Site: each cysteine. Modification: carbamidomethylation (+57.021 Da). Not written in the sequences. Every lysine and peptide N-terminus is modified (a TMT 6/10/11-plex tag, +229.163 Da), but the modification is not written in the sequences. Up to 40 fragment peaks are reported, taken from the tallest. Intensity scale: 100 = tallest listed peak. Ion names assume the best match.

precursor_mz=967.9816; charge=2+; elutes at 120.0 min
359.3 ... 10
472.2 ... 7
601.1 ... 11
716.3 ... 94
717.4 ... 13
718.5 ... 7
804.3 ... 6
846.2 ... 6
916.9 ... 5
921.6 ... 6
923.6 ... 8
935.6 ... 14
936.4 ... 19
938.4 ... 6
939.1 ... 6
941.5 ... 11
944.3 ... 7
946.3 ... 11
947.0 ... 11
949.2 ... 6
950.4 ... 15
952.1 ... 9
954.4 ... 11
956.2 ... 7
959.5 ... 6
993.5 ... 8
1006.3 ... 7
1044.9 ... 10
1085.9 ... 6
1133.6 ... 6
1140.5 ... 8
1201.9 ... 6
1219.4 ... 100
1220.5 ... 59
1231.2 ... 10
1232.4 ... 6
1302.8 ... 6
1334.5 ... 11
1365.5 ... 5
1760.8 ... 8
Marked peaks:
  846.2 y8
  993.5 y9 +F
  1219.4 y11 +PE
  1334.5 y12 +D
  359.3 b1 +E
  472.2 b2 +L
  601.1 b3 +E
  716.3 b4 +D
  1302.8 b10
  1760.8 b14
  717.4 b4 isotope
  1220.5 y11 isotope
Sequence: ELEDPEFAAAETLDR (confidence 0.99)
Molecular formula: C81[13C]4H132N19[15N]O31 | Precursor mass error: +0.8 ppm | Share of listed intensity explained: 59% | Backbone bonds with an ion: 8 of 14

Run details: Species in the dataset: Homo sapiens and Mus musculus. The proteins had been digested by trypsin. Tandem mass spectra were obtained by CID. Expect fragment mass errors of up to 0.5 m/z.